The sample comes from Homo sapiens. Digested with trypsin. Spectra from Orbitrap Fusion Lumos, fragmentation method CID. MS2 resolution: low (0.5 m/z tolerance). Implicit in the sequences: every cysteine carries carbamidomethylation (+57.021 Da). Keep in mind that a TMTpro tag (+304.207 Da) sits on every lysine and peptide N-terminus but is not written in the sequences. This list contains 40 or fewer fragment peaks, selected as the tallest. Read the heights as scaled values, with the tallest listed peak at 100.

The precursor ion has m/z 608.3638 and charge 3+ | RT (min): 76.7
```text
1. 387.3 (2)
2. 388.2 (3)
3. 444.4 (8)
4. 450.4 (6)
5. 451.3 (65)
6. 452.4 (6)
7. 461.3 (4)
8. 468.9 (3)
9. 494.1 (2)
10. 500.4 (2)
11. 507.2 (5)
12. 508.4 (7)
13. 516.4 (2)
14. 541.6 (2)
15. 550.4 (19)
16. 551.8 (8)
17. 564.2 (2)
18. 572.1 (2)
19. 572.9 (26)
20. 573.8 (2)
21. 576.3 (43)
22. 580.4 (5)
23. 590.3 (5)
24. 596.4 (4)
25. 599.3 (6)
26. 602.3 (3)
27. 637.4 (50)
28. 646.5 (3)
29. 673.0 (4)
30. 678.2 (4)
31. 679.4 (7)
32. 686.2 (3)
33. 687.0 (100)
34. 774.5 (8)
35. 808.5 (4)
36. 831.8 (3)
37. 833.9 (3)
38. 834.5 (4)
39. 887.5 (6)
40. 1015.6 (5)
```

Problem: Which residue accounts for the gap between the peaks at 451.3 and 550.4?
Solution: The interval measures 99.1 and matches valine (V), residue mass 99.1.

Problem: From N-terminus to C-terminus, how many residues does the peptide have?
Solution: Peptide length = 10 residues.

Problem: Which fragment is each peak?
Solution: 451.3 y1+ | 550.4 y2+ | 679.4 y3+ | 808.5 y4+ | 468.9 y5++ | 646.5 b3+ | 774.5 b4+ | 887.5 b5+ | 444.4 b5++ | 1015.6 b6+ | 508.4 b6++ | 572.9 b7++ | 637.4 b8++ | 687.0 b9++ | 452.4 y1+ M+1

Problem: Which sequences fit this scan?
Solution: EVLQLQEEVK [secure]

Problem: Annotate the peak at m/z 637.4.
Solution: The peak at m/z 637.4 is the ion b8++, which here means the first 8 residues (EVLQLQEE), charge 2+.

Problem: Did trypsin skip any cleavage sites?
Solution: None.

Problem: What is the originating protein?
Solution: Small ribosomal subunit protein mS26 (MRPS26, Q9BYN8), residues 156 to 165.

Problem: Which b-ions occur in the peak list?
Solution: b3, b4, b5, b6, b7, b8 and b9.